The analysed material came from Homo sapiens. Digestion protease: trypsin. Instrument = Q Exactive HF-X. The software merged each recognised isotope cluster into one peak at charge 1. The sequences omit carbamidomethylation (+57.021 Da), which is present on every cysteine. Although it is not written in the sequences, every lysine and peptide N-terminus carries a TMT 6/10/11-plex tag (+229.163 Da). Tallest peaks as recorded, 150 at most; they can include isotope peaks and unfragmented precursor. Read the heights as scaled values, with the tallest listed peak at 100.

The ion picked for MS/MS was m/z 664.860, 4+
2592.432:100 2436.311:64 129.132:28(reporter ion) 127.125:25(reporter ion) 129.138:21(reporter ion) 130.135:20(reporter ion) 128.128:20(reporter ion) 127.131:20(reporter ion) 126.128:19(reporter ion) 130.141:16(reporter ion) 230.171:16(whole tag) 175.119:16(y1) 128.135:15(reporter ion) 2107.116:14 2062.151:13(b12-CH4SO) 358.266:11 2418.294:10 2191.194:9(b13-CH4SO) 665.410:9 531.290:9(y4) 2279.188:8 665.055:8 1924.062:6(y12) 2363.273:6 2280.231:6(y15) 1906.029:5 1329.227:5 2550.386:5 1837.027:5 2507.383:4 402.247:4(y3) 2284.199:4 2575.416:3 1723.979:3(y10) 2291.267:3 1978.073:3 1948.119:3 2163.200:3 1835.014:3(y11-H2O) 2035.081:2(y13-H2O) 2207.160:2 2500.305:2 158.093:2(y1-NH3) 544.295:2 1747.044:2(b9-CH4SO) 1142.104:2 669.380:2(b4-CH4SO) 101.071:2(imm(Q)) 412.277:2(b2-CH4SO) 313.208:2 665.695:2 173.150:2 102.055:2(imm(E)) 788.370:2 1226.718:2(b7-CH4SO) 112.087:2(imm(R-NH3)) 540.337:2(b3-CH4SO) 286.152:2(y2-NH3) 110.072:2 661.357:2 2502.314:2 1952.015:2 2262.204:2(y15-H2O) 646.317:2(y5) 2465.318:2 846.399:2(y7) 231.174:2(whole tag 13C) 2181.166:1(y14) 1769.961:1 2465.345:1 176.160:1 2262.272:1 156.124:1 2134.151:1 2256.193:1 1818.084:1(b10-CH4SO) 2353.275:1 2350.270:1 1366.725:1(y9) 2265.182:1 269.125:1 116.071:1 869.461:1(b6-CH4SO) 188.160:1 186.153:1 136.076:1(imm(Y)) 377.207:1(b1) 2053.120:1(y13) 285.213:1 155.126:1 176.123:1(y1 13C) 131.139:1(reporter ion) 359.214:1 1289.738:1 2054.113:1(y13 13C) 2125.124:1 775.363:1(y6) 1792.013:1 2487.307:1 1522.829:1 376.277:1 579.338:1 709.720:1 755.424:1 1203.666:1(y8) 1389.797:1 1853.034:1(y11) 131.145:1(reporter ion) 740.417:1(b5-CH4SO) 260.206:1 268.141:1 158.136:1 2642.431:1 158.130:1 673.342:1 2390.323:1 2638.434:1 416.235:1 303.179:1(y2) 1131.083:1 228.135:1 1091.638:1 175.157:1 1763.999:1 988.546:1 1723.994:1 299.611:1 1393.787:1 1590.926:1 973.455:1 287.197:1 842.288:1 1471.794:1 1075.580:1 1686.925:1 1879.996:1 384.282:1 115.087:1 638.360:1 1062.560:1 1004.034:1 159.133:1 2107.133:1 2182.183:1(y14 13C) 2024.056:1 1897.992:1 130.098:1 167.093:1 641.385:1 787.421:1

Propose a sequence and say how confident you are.
M(ox)VQEAEKYKAEDEVQR
Match probability: 99%